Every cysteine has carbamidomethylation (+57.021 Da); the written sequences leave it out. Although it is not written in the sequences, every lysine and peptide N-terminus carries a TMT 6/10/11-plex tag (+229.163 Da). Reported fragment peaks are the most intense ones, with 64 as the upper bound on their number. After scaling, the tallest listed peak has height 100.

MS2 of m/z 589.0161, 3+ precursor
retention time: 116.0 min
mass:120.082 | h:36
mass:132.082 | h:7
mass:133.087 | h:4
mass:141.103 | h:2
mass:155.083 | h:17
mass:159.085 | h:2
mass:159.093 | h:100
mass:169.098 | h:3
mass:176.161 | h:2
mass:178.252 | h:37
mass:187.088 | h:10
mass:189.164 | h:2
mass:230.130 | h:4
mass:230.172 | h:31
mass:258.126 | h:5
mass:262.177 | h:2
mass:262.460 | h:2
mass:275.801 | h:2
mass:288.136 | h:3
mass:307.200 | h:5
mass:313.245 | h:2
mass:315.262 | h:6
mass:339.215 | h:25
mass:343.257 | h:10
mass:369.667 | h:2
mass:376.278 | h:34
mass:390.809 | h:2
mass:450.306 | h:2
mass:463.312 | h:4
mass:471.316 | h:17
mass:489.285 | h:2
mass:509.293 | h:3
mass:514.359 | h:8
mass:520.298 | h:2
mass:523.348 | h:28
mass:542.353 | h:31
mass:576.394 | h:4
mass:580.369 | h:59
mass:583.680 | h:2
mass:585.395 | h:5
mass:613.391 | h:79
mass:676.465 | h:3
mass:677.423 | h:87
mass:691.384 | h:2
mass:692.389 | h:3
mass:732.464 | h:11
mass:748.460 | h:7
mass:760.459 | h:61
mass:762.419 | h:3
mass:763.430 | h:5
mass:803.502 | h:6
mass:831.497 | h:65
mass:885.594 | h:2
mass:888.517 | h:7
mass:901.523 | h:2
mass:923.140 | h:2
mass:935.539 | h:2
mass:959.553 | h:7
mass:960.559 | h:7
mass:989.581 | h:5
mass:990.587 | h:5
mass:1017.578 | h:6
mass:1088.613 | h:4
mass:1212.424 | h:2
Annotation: 120.082 [immonium F]; 141.103 [int(AP-CO)]; 155.083 [int(PG)]; 159.093 [immonium W]; 169.098 [int(AP)]; 230.130 [int(AW-CO)]; 230.172 [intact tag]; 258.126 [int(AW)]; 262.177 [y2++]; 315.262 [a1]; 339.215 [y4++]; 343.257 [b1]; 376.278 [y1]; 471.316 [b2]; 514.359 [a3]; 523.348 [y2]; 542.353 [b3]; 580.369 [y3]; 585.395 [a4]; 613.391 [b4]; 677.423 [y4]; 732.464 [a5]; 748.460 [y5]; 760.459 [b5]; 803.502 [a6]; 831.497 [b6]; 989.581 [a7]; 990.587 [a7 M+1]; 1017.578 [b7]; 1088.613 [b8]
Rank 1: LQAAFAWAPGFK
Chance of being right: 99%
Modified residues: only the fixed ones | Precursor mass error: +7.7 ppm | Backbone bonds with an ion: 11 of 11 | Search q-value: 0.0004 | Taxon: Desulfitobacterium hafniense | Order not shown by the fragments: none

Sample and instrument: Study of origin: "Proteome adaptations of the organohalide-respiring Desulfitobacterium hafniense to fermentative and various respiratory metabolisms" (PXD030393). Origin (species): Desulfitobacterium hafniense DCB-2. Recorded for this sample: strain: DCB-2; material: cells; extract: OFF-Gel peptide fraction; fraction: 12. The sample was digested using trypsin. Measured on Orbitrap Fusion Lumos (HCD).